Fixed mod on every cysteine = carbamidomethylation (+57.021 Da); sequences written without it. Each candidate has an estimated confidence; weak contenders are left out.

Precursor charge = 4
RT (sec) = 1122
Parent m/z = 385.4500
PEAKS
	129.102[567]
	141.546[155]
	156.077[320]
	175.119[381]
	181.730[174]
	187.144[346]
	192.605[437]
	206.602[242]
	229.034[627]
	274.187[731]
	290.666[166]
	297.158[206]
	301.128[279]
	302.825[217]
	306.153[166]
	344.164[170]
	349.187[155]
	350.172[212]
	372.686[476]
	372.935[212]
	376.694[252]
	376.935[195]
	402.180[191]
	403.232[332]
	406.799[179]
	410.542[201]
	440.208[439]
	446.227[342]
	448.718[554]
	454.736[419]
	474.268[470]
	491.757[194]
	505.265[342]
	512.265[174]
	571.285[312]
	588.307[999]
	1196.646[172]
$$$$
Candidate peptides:
* KYHTINGHNAEVR	almost certain, 99%
PTMs: none
Chemical formula: C66H103N23O20
Backbone bonds with an ion: 7 of 12
Species: Homo sapiens
Peak annotations: 175.119 y1; 274.187 y2; 403.232 y3; 474.268 y4; 588.307 y5; 448.718 y8²⁺; 505.265 y9²⁺; 571.285 y5-NH3; 440.208 y8-NH3²⁺; 206.602 b3-NH3²⁺; 512.265 b4-H2O; 301.128 YH internal; 402.180 YHT internal

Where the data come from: The sample originates from Homo sapiens. Digested with Lys-N. The peptide ions were fragmented by HCD; the mass spectrometer was Orbitrap Eclipse.